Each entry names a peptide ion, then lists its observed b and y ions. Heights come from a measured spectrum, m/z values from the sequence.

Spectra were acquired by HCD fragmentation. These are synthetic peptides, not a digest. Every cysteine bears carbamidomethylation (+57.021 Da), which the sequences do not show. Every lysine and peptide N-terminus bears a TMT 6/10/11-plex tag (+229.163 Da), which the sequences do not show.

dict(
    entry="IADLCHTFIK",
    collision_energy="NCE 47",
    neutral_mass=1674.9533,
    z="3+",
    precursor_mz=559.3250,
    mz=[343.254, 376.276, 414.291, 489.360, 529.318, 636.428, 642.402, 737.476, 802.433],
    i=[15, 31, 11, 19, 100, 14, 23, 8, 15],
    ion=["b1", "y1", "b2", "y2", "b3", "y3", "b4", "y4", "b5"]
)

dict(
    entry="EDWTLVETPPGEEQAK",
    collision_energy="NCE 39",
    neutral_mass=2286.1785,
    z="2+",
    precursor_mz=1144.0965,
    mz=[359.213, 376.276, 447.313, 474.240, 542.795, 575.371, 660.319, 704.414, 761.367, 833.457, 874.451, 890.478, 973.519, 987.531, 1084.584, 1102.562, 1185.631, 1203.609, 1314.674, 1413.742],
    i=[19, 31, 22, 100, 7, 18, 28, 14, 51, 3, 48, 10, 24, 23, 58, 21, 13, 8, 5, 3],
    ion=["b1", "y1", "y2", "b2", "y8++", "y3", "b3", "y4", "b4", "y5", "b5", "y6", "b6", "y7", "y8", "b7", "y9", "b8", "y10", "y11"]
)

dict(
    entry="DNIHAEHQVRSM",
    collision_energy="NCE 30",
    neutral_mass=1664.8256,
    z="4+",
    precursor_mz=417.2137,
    mz=[150.058, 237.090, 310.663, 345.197, 349.512, 355.195, 365.510, 379.192, 390.714, 392.198, 393.191, 403.205, 443.714, 455.235, 459.240, 477.255, 479.232, 492.260, 506.265, 523.764, 547.762, 572.324, 587.794, 604.304, 620.318, 709.383, 757.377, 780.420, 886.420, 909.463, 957.457],
    i=[5, 4, 6, 25, 20, 60, 15, 28, 24, 20, 26, 4, 2, 58, 100, 3, 39, 59, 2, 43, 54, 56, 7, 5, 51, 5, 6, 5, 4, 15, 3],
    ion=["y1", "y2", "y5++", "b1", "b7+++", "b4++", "y9+++", "y6++", "b5++", "b8+++", "y3", "y10+++", "y7++", "b6++", "b2", "b10+++", "y8++", "y4", "b11+++", "b7++", "y9++", "b3", "b8++", "y10++", "y5", "b4", "y6", "b5", "y7", "b6", "y8"]
)

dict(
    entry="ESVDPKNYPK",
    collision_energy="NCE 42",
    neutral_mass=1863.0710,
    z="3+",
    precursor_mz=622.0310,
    mz=[359.213, 376.276, 446.245, 473.328, 545.313, 554.350, 557.829, 602.876, 614.851, 636.392, 660.340, 696.382, 750.435, 753.440],
    i=[22, 14, 19, 57, 10, 4, 4, 100, 8, 9, 91, 3, 7, 2],
    ion=["b1", "y1", "b2", "y2", "b3", "y5++", "b6++", "y6++", "b7++", "y3", "b4", "b8++", "y4", "y9++"]
)

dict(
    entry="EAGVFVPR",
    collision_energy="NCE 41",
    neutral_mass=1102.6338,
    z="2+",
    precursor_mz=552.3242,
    mz=[175.119, 272.172, 359.213, 371.240, 430.250, 487.271, 518.309, 586.340, 617.377, 674.398, 733.408, 745.436, 832.477],
    i=[30, 36, 25, 6, 9, 33, 6, 100, 2, 10, 87, 36, 18],
    ion=["y1", "y2", "b1", "y3", "b2", "b3", "y4", "b4", "y5", "y6", "b5", "y7", "b6"]
)

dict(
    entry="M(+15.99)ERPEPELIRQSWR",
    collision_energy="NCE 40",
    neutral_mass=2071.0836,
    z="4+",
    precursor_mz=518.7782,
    mz=[175.119, 331.678, 361.198, 366.699, 377.206, 395.556, 423.241, 444.726, 448.230, 470.921, 479.783, 499.608, 506.248, 522.955, 542.294, 544.304, 557.774, 565.969, 571.305, 576.289, 592.830, 614.316, 633.331, 657.352, 662.349, 670.858, 705.878, 732.390, 848.450, 1184.653],
    i=[45, 4, 7, 2, 5, 5, 3, 9, 19, 2, 28, 1, 3, 9, 3, 11, 18, 17, 3, 28, 100, 5, 1, 7, 2, 2, 49, 2, 2, 1],
    ion=["y1", "b3++", "y2", "y5++", "b1", "y9+++", "y6++", "b5++", "y3", "y11+++", "y7++", "b10+++", "b2", "y12+++", "b11+++", "y8++", "b7++", "y13+++", "b12+++", "y4", "y9++", "b8++", "b13+++", "y10++", "b3", "b9++", "y11++", "y5", "y13++", "y9"]
)

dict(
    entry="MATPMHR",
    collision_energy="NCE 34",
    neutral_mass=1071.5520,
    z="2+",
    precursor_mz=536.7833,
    mz=[175.119, 361.211, 432.248, 533.295, 540.271, 712.356, 761.389, 898.448],
    i=[100, 18, 18, 45, 18, 27, 55, 36],
    ion=["y1", "b1", "b2", "b3", "y4", "y6", "b5", "b6"]
)